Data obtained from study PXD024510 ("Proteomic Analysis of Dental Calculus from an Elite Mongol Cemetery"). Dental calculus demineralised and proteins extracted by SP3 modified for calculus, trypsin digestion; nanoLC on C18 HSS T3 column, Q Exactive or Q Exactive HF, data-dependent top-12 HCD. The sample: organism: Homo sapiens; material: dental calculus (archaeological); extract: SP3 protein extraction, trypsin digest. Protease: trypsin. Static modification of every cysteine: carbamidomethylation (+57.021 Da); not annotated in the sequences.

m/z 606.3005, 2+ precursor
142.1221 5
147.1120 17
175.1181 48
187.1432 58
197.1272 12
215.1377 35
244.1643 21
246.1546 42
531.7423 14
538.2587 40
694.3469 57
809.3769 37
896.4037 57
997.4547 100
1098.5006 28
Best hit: ITTSDGVYEAR, 99%
Monoisotopic mass: 1210.5830 Da; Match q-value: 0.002
Peak labels: 175.1181 y1 | 246.1546 y2 | 538.2587 y4 | 694.3469 y6 | 809.3769 y7 | 896.4037 y8 | 997.4547 y9 | 1098.5006 y10 | 215.1377 b2 | 197.1272 b2-H2O | 187.1432 a2